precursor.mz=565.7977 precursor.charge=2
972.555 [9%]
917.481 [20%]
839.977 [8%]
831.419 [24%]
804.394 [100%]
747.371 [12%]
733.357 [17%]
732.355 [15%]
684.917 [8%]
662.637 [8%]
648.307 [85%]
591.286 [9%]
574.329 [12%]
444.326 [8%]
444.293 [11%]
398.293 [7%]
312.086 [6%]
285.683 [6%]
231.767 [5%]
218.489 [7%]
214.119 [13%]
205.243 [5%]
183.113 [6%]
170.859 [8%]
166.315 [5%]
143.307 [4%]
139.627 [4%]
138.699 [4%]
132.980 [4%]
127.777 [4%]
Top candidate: VNLGVGNSGSAR
Match confidence: high, 90%
Mods: none
Elemental formula: C45H79N17O17
Precursor error: -2.8 ppm
Precursor neutral mass: 1129.581 Da
Peak identities: b2 = 214.12, y6 = 591.29, y7 = 648.31, y8 = 747.37, y9 = 804.39, y10 = 917.48

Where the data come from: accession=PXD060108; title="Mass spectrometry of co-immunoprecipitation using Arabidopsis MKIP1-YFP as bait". The biological source of the sample is Arabidopsis thaliana. Recorded for this sample: strain: Col-0; extract: anti-YFP co-immunoprecipitate. The digest was prepared with trypsin. Spectrometer: Q Exactive. The software merged each recognised isotope cluster into one peak at charge 1.